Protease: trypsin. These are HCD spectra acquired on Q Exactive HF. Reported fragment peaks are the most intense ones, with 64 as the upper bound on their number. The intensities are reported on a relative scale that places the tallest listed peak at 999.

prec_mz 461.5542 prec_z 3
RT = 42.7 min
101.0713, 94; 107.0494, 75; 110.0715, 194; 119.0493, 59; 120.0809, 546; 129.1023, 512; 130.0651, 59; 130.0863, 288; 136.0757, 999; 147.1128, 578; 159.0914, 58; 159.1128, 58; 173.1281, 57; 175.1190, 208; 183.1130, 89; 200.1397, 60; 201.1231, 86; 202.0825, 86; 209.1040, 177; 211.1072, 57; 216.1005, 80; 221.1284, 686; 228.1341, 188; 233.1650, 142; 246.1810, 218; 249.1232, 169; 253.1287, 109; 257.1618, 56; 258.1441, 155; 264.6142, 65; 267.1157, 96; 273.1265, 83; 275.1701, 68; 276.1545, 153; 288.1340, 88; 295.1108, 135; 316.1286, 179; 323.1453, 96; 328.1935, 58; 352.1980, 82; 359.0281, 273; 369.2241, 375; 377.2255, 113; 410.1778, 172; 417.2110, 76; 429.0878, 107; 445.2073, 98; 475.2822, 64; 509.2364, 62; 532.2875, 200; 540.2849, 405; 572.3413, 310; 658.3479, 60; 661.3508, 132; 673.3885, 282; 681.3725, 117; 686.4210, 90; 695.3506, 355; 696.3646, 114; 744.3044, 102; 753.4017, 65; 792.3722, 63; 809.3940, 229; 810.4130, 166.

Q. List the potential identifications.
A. {"AHNSYGGGVYMVK": "99%"}

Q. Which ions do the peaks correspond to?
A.
m/z 147.1128: y1
m/z 246.1810: y2
m/z 377.2255: y3
m/z 540.2849: y4
m/z 696.3646: y6
m/z 753.4017: y7
m/z 810.4130: y8
m/z 209.1040: b2
m/z 323.1453: b3
m/z 410.1778: b4
m/z 744.3044: b8
m/z 129.1023: y1-H2O
m/z 130.0863: y1-NH3
m/z 110.0715: immonium H
m/z 136.0757: immonium Y
Likely interfering peptide: INYYPPR, charge 2, m/z 461.74; its peaks: y1 175.1190, b2 228.1341, y3 369.2241, y4 532.2875, y5 695.3506, y6 809.3940